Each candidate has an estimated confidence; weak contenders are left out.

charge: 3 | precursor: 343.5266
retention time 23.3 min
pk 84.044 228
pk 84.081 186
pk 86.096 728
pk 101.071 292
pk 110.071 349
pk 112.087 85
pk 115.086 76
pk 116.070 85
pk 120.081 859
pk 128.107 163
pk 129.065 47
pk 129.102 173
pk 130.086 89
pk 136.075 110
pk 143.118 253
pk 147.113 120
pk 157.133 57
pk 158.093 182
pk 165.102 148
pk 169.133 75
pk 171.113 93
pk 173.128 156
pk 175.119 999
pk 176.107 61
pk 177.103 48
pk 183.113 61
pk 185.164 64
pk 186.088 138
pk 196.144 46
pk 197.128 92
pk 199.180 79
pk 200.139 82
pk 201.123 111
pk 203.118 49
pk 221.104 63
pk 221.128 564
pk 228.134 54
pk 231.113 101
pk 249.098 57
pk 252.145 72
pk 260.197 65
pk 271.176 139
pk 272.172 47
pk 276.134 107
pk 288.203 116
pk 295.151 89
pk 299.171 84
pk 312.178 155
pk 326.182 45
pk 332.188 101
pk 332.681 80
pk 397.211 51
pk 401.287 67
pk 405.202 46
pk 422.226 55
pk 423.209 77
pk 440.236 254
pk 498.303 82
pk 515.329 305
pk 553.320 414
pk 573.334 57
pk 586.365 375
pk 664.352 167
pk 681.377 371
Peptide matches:
  VTFQIQHR (firm)
Monoisotopic mass: 1027.5563 Da | Intensity explained: 55% | Backbone bonds with an ion: 6 of 7 | Precursor neutral mass: 1027.558 Da | Order not fixed by the main ion series: V1-T2
Fragment annotation:
175.12: y1
120.08: immonium F
86.10: immonium L/I
553.32: y4
681.38: y5
110.07: immonium H
101.07: immonium Q
440.24: y3
84.04: immonium Q-17
158.09: y1-17
664.35: y5-17
173.13: a2
312.18: y2
201.12: b2
276.13: int(FQ)
295.15: y2-17
112.09: immonium R-17
332.68: y5-17^2+
423.21: y3-17
183.11: b2-18
422.23: y3-18

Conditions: Sample from Toxoplasma gondii ME49. Proteins were proteolysed with trypsin. The data come from Orbitrap Eclipse.